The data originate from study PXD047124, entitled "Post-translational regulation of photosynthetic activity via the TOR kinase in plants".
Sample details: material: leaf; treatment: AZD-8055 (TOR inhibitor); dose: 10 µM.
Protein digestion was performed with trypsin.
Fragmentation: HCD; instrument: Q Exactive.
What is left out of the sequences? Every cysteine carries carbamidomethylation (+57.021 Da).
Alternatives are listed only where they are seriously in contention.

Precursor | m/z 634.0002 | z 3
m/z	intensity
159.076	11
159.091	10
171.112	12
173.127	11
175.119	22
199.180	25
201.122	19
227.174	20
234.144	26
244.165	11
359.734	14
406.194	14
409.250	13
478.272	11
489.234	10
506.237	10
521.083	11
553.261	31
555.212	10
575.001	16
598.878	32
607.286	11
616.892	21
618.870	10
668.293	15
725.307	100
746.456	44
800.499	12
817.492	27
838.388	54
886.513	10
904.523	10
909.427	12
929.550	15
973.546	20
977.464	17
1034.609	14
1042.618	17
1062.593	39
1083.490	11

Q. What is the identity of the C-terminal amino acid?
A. K = lysine.

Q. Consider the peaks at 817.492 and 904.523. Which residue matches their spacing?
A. The peaks are 87.031 apart, matching serine (S) with residue mass 87.032.

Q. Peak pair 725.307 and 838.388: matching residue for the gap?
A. Observed 113.081, residue mass 113.084, matched to leucine or isoleucine (L/I).

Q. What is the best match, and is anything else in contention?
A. LRLYSIASSALGDFGDSK, probability 0.99

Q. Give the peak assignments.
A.
- 725.307: y7
- 838.388: y8
- 746.456: b6
- 1062.593: b10
- 553.261: y5
- 817.492: b7
- 234.144: y2
- 973.546: b9-H2O
- 201.122: internal SI
- 668.293: y6
- 406.194: y4
- 409.250: b7++
- 909.427: y9
- 171.112: internal LG
- 159.076: internal AS
- 1083.490: y11
- 173.127: internal SI-CO
- 904.523: b8
- 886.513: b8-H2O

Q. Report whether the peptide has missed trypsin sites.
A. It contains 1, located after R2.